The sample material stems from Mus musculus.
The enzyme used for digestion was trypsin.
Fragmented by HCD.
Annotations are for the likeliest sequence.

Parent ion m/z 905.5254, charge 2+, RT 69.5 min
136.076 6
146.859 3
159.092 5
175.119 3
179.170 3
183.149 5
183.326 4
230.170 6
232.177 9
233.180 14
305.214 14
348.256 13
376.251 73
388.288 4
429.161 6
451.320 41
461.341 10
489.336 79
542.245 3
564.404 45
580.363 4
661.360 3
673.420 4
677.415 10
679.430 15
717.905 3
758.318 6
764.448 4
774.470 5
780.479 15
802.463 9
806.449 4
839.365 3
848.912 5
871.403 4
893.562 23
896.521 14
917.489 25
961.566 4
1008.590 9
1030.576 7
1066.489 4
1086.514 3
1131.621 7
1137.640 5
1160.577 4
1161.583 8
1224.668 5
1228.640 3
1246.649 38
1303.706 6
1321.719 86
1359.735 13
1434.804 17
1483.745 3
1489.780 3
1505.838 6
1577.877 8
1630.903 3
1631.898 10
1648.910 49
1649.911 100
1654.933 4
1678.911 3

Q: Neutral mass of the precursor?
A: Using (m/z − 1.00728) × 2, the mass is 1809.036 Da.

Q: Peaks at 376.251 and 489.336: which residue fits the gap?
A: Taking the difference yields 113.085, in agreement with leucine or isoleucine (L/I), residue mass 113.084.

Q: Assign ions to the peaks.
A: y_9 1321.719, b_2 489.336, b_1 376.251, y_2 564.404, y_1 451.320, b_9 1246.649, b_6 917.489, y_5 893.562, y_10 1434.804, y_4 780.479, y_3 679.430, tag ion 305.214, precursor-H2O 2+ 896.521, b_10 1359.735, a_1 348.256, a_2 461.341, b_5 802.463, y_6 1008.590, b_7 1030.576, b_8 1131.621, y_9-H2O 1303.706, internal PSED 429.161, y_7 1137.640, y_8 1224.668, a_5 774.470, b_4 673.420, internal PSEDL 542.245, y_10 2+ 717.905, y_9 2+ 661.360, b_9-H2O 1228.640

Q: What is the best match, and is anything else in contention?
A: (tmtpro)-ALPSEDLTDLK(tmtpro), 99%

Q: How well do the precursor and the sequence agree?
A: Theoretical m/z = 905.5263, thus error = -1.0 ppm.

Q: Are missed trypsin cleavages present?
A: None present.